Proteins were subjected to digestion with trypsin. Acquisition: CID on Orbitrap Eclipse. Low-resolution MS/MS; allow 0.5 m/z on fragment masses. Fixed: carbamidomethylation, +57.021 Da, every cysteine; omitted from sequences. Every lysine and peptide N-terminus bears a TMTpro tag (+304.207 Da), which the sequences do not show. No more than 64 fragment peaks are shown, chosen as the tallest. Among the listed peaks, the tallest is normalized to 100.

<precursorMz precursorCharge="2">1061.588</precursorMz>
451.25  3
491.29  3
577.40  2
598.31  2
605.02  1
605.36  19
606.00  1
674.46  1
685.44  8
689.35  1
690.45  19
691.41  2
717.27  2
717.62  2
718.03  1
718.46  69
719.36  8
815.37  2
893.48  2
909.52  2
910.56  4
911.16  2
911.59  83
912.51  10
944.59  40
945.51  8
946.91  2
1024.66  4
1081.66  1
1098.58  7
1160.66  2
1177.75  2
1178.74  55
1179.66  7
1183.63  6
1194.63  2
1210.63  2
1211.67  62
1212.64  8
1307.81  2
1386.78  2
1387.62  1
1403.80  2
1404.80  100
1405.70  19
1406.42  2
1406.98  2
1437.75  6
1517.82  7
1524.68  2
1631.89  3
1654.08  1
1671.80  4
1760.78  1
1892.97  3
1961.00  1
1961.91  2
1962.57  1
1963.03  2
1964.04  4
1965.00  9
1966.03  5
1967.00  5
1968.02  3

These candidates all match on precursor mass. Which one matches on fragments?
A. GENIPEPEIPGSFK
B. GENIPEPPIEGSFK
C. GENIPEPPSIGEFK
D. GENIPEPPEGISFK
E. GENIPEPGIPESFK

The answer is GENIPEPGIPESFK, option E. b and y ions matched to peaks: 18 for A, 18 for B, 16 for C, 18 for D and 22 for E.

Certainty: 0.99
Peak assignments: 451.25 is y1 | 491.29 is b2 | 577.40 is a3 | 605.36 is b3 | 685.44 is y3 | 690.45 is a4 | 718.46 is b4 | 719.36 is b4 13C | 893.48 is y5-H2O | 911.59 is y5 | 912.51 is y5 13C | 944.59 is b6 | 945.51 is b6 13C | 1024.66 is y6 | 1098.58 is b8 | 1160.66 is y8-H2O | 1178.74 is y8 | 1179.66 is y8 13C | 1183.63 is a9 | 1194.63 is b9-NH3 | 1211.67 is b9 | 1212.64 is b9 13C | 1386.78 is y10-H2O | 1387.62 is y10-H2O 13C | 1404.80 is y10 | 1405.70 is y10 13C | 1437.75 is b11 | 1517.82 is y11 | 1631.89 is y12 | 1671.80 is b13